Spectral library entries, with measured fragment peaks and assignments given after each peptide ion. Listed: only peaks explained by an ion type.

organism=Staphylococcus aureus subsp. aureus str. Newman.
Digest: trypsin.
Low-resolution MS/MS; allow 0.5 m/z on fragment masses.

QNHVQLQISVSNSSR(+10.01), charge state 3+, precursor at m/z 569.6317
	185.15 / 3 (y1)
	341.31 / 4 (y3-H2O)
	359.16 / 4 (y3)
	415.85 / 14 (b7-H2O^2)
	424.83 / 22 (b7^2)
	481.28 / 36 (b8^2)
	515.89 / 26 (b9-H2O^2)
	524.72 / 24 (b9^2)
	560.40 / 100 (y5)
	609.12 / 8 (b11-H2O^2)
	617.84 / 12 (b11^2)
	659.48 / 23 (y6)
	674.82 / 5 (b12^2)
	720.53 / 5 (b6)
	746.42 / 39 (y7)
	848.45 / 16 (b7)
	859.55 / 19 (y8)
	961.69 / 5 (b8)
	987.65 / 2 (y9)
Match confidence: confident

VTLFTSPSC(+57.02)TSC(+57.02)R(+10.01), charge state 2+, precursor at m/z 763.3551
	296.25 / 10 (b3-H2O)
	432.28 / 3 (y3)
	433.38 / 7 (a4)
	439.20 / 4 (y7^2)
	461.27 / 6 (b4)
	544.14 / 12 (b5-H2O)
	597.85 / 12 (y10-H2O^2)
	606.82 / 11 (y10^2)
	631.38 / 23 (b6-H2O)
	649.37 / 7 (b6)
	654.47 / 19 (y11-H2O^2)
	663.40 / 29 (y11^2)
	693.37 / 5 (y5)
	714.08 / 8 (y12^2)
	754.37 / 19 (prec-H2O^2)
	780.37 / 7 (y6)
	859.51 / 3 (y7-H2O)
	877.39 / 100 (y7)
	964.47 / 74 (y8)
	993.62 / 7 (b9)
	1065.52 / 57 (y9)
	1094.76 / 6 (b10)
	1212.57 / 16 (y10)
	1325.61 / 5 (y11)
Match confidence: confident

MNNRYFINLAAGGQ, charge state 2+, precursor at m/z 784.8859
	403.25 / 28 (y5)
	516.42 / 48 (y6)
	612.47 / 5 (y7-H2O)
	630.36 / 36 (y7)
	679.47 / 84 (b5)
	712.11 / 13 (b13^2)
	743.43 / 98 (y8)
	826.54 / 100 (b6)
	890.60 / 53 (y9)
	939.59 / 73 (b7)
	1053.61 / 32 (y10 or b8)
	1149.73 / 6 (b9-NH3)
	1166.71 / 30 (b9)
	1422.81 / 6 (b13)
Match confidence: confident

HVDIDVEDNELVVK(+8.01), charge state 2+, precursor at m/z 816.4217
	237.15 / 2 (b2)
	334.21 / 3 (b3-H2O)
	352.20 / 3 (b3)
	465.29 / 3 (b4)
	562.30 / 7 (b5-H2O)
	580.32 / 6 (b5)
	661.38 / 3 (b6-H2O)
	679.47 / 5 (b6)
	709.50 / 18 (y6)
	710.46 / 5 (y6 M+1)
	905.49 / 100 (b8-H2O)
	906.50 / 15 (b8-H2O M+1)
	953.62 / 8 (y8)
	1052.67 / 8 (y9)
	1166.61 / 8 (b10)
	1167.69 / 14 (y10)
	1168.72 / 2 (y10 M+1)
	1279.72 / 5 (b11)
	1280.76 / 6 (y11)
	1395.81 / 31 (y12)
	1396.88 / 7 (y12 M+1)
	1495.00 / 4 (y13)
Match confidence: confident

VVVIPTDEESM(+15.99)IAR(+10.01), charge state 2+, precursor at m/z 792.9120
	298.12 / 12 (b3)
	383.31 / 5 (a4)
	411.28 / 8 (b4)
	412.43 / 2 (b4 M+1)
	587.91 / 22 (y10^2)
	644.59 / 22 (y11^2)
	693.83 / 5 (y12^2)
	732.34 / 4 (y6)
	784.27 / 9 (prec-H2O^2)
	861.60 / 3 (y7)
	976.65 / 3 (y8)
	977.54 / 1 (y8 M+1)
	1077.62 / 2 (y9)
	1174.61 / 100 (y10)
	1175.62 / 40 (y10 M+1)
	1287.82 / 8 (y11)
	1288.80 / 3 (y11 M+1)
	1386.78 / 3 (y12)
	1387.89 / 1 (y12 M+1)
	1400.90 / 2 (b13)
Match confidence: confident

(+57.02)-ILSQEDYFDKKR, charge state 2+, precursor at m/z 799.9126
	256.23 / 14 (a2)
	431.35 / 27 (y3)
	432.32 / 6 (y3 M+1)
	546.34 / 8 (y4)
	658.50 / 54 (y10^2)
	693.45 / 9 (y5)
	715.09 / 31 (y11^2)
	743.50 / 20 (b6)
	791.22 / 100 (prec-H2O^2)
	856.49 / 46 (y6)
	857.54 / 17 (y6 M+1)
	906.46 / 8 (b7)
	954.52 / 7 (y7-NH3)
	971.54 / 22 (y7)
	1083.67 / 4 (y8-NH3)
	1100.69 / 21 (y8)
	1101.58 / 10 (y8 M+1)
	1228.70 / 13 (y9)
	1229.70 / 5 (y9 M+1)
	1297.72 / 6 (y10-H2O)
	1298.63 / 8 (y10-NH3)
	1299.78 / 7 (y10-NH3 M+1)
	1315.71 / 86 (y10)
	1316.70 / 48 (y10 M+1)
	1424.84 / 19 (b11)
	1425.74 / 8 (b11 M+1)
	1428.88 / 7 (y11)
Match confidence: probable